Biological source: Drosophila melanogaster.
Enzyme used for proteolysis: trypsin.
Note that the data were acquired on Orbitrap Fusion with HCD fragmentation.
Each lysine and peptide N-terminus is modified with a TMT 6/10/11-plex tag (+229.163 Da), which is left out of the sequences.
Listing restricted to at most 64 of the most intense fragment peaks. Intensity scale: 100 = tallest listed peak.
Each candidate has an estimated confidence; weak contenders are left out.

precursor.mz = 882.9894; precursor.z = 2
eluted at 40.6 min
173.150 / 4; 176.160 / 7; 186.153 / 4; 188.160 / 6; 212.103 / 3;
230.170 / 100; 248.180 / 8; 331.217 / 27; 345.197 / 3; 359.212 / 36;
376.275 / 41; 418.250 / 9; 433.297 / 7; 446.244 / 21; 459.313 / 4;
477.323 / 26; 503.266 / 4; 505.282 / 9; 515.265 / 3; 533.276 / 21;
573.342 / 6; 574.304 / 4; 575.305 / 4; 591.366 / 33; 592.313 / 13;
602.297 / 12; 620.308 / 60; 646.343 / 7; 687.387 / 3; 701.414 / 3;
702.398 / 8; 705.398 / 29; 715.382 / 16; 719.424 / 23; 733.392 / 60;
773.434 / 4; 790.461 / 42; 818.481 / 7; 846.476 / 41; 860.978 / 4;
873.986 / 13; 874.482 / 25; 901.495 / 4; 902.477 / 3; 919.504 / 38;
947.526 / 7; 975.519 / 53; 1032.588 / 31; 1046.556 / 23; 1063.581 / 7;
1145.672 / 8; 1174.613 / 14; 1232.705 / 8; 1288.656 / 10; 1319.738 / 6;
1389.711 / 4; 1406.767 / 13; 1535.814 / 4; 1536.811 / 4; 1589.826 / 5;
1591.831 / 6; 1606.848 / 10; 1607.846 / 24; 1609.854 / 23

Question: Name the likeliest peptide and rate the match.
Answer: ESSSIIEAQNTK
Match probability: 99%

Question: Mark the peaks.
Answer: 230.17 -> cleaved tag, 620.31 -> b4, 733.39 -> b5, 975.52 -> b7, 790.46 -> y5, 376.28 -> y1, 846.48 -> b6, 919.50 -> y6, 359.21 -> b1, 591.37 -> y3, 1032.59 -> y7, 705.40 -> a5, 331.22 -> a1, 477.32 -> y2, 874.48 -> precursor-NH3^2, 719.42 -> y4, 1046.56 -> b8, 446.24 -> b2, 533.28 -> b3, 715.38 -> b5-H2O, 1174.61 -> b9, 873.99 -> precursor-H2O^2, 592.31 -> a4, 1406.77 -> y11, 602.30 -> b4-H2O, 1288.66 -> b10, 418.25 -> a2, 505.28 -> a3, 1145.67 -> y8, 1232.71 -> y9, 702.40 -> y4-NH3, 818.48 -> a6, 947.53 -> a7, 1319.74 -> y10, 573.34 -> y8^2, 901.50 -> y6-H2O, 1389.71 -> b11, 459.31 -> y2-H2O, 773.43 -> y5-NH3, 902.48 -> y6-NH3, 701.41 -> y4-H2O, 515.27 -> b3-H2O

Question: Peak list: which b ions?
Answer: b1, b2, b3, b4, b5, b6, b7, b8, b9, b10 and b11.